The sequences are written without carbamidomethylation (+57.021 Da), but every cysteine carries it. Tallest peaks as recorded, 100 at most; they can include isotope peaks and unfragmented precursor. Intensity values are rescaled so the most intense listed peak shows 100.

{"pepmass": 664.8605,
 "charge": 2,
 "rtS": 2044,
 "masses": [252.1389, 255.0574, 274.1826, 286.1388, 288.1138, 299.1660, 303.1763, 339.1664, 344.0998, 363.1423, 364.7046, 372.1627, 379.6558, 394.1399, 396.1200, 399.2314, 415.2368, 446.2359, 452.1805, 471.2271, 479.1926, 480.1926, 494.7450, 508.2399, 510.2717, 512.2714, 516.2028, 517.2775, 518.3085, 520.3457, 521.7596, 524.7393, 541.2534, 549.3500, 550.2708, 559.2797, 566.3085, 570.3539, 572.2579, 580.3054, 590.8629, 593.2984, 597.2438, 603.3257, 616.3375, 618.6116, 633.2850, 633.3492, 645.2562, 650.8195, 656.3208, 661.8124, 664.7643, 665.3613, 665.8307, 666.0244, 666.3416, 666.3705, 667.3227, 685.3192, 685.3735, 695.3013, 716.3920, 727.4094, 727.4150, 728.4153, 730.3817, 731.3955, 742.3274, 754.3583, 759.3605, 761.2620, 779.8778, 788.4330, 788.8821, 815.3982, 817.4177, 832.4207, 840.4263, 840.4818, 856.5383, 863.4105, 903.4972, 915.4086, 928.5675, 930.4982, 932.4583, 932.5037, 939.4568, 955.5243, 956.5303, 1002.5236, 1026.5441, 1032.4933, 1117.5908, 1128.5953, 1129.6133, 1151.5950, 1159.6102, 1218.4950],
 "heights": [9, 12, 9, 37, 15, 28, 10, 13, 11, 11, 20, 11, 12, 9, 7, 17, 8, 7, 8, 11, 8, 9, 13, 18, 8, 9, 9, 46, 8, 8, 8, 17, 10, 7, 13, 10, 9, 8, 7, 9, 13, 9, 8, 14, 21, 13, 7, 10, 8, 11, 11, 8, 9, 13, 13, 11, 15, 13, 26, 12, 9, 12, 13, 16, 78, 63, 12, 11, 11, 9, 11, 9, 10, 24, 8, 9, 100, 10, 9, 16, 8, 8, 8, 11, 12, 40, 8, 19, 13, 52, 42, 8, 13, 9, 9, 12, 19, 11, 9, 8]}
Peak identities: 274.1826: y2; 286.1388: b3; 399.2314: b4; 446.2359: y4; 517.2775: y5; 616.3375: y6; 730.3817: y7; 817.4177: y8; 930.4982: y9; 1026.5441: y10-NH3
What it could be:
1. AVDLISNVAGDRV 99%
Modifications: none
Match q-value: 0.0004
Protein: Peptidase B (pepB, P37095)
Protein positions: 130-142
Organism: Escherichia coli
Precursor neutral mass: 1327.706 Da
Specificity: one end was not made by the enzyme
Residues whose order the peaks leave open: A1-D3, G10-D11, R12-V13

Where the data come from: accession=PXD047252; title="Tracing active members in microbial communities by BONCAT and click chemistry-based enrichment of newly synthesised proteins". Species listed for the study: Saccharomyces cerevisiae and Escherichia coli str. K-12 substr. W3110. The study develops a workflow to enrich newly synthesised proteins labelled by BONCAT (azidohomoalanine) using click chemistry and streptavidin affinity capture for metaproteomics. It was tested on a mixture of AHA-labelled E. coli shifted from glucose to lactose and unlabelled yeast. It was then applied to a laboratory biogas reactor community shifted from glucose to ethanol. Sample details: extract: newly synthesised protein eluate (amino acid-blocked streptavidin beads). Enzyme: trypsin. The experiment used Bruker Daltonics timsTOF series as its mass spectrometer.